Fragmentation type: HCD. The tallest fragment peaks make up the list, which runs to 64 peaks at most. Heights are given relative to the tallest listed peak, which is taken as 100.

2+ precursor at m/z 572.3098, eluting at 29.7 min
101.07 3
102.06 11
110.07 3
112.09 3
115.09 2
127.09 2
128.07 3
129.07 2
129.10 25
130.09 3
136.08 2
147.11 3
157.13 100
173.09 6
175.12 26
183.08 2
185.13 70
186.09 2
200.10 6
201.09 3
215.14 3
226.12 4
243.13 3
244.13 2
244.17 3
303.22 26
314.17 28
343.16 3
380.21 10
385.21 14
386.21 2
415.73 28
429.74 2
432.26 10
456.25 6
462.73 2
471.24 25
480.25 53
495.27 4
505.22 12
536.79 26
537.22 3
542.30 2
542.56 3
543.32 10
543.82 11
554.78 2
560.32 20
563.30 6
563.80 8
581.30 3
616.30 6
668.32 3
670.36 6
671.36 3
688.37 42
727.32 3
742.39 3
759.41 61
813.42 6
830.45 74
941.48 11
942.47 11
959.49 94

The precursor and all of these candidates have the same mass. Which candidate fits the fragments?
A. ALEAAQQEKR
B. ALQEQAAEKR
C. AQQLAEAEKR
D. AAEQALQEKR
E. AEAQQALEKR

A; ALEAAQQEKR.

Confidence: confident, 99%
Peak identities:
  175.12 y1
  303.22 y2
  432.26 y3
  560.32 y4
  688.37 y5
  759.41 y6
  380.21 y6^2+
  830.45 y7
  415.73 y7^2+
  959.49 y8
  480.25 y8^2+
  536.79 y9^2+
  185.13 b2
  314.17 b3
  385.21 b4
  456.25 b5
  670.36 y5-H2O
  742.39 y6-NH3
  813.42 y7-NH3
  941.48 y8-H2O
  942.47 y8-NH3
  471.24 y8-H2O^2+
  157.13 a2
  563.30 parent-H2O^2+
  563.80 parent-NH3^2+
  173.09 internal EA-CO
  183.08 internal EA-H2O
  200.10 internal AQ
  201.09 internal EA
  215.14 internal LE-CO
  243.13 internal LE
  101.07 imm(Q)
  102.06 imm(E)
  112.09 imm(R-NH3)